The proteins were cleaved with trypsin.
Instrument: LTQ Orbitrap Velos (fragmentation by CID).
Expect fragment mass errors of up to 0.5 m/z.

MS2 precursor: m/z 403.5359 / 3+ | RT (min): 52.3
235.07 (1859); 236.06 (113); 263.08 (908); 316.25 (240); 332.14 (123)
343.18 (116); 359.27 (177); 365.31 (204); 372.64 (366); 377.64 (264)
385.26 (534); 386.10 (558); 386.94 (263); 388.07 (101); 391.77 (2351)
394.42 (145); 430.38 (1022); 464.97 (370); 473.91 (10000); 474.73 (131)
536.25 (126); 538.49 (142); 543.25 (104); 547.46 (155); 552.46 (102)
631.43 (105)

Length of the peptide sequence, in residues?
Residue count: 10.

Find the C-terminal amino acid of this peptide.
K, lysine.

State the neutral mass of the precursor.
Evaluating 3 × (m/z − 1.00728) gives 1207.586 Da.

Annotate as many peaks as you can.
372.64: y6^2; 430.38: y7^2 +D; 473.91: y8^2 +S; 365.31: y9^3 +F; 263.08: b2 +DF; 235.07: a2

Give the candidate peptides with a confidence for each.
DFSDIYHLAK (confidence 0.99)

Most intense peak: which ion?
For m/z 473.91, the assignment is y8^2: the last 8 residues (SDIYHLAK), charge 2+.

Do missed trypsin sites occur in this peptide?
Missed sites: 0.